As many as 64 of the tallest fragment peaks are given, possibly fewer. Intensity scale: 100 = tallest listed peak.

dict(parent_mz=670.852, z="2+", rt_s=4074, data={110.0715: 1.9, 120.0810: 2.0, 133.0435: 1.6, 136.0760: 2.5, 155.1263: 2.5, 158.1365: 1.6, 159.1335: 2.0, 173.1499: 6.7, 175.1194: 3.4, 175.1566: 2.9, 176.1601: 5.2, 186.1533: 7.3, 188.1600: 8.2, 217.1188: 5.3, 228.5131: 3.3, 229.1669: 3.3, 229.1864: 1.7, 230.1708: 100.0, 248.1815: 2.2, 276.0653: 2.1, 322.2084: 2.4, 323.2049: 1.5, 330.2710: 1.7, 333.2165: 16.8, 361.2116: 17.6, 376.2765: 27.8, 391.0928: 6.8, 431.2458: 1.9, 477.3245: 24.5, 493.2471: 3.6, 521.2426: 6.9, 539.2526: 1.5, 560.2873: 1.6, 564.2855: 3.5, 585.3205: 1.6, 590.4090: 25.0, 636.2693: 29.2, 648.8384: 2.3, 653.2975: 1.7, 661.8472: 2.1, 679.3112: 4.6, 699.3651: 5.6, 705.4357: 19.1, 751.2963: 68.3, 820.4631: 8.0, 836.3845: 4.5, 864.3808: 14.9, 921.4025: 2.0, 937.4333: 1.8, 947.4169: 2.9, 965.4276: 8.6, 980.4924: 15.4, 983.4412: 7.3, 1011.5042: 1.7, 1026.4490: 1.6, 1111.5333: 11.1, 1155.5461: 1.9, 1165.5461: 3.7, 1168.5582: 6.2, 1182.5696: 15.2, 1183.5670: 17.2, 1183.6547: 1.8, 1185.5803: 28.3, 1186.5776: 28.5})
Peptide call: [TMT6plex]-MC[Carbamidomethyl]DDITK[TMT6plex]
Assignment confidence: 0.99
Modified residues: a TMT 6/10/11-plex tag on the N-terminus, carbamidomethylation on C2 and a TMT 6/10/11-plex tag on K7
Monoisotopic mass: 1339.6882 Da
Backbone bonds with an ion: 6 of 6
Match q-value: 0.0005
Source protein: ATP-dependent RNA helicase DBP2 (DBP2, P24783)
Position in protein: 372-378
Organism: Saccharomyces cerevisiae
Annotation: 376.2765: y_1, 477.3245: y_2, 590.4090: y_3, 705.4357: y_4, 820.4631: y_5, 980.4924: y_6, 361.2116: b_1, 521.2426: b_2, 636.2693: b_3, 751.2963: b_4, 864.3808: b_5, 965.4276: b_6, 947.4169: b_6-H2O, 333.2165: a_1, 493.2471: a_2, 836.3845: a_5, 937.4333: a_6, 661.8472: prec-H2O²⁺, 276.0653: int C[Carbamidomethyl]D, 391.0928: int C[Carbamidomethyl]DD, 133.0435: immonium C(cam), 230.1708: intact tag

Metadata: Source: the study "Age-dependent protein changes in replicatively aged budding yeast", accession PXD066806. Taxon: Saccharomyces cerevisiae. Experimental condition: strain: BY4743 (diploid); material: isolated nuclei. Protease used: trypsin. The instrument used was Q Exactive.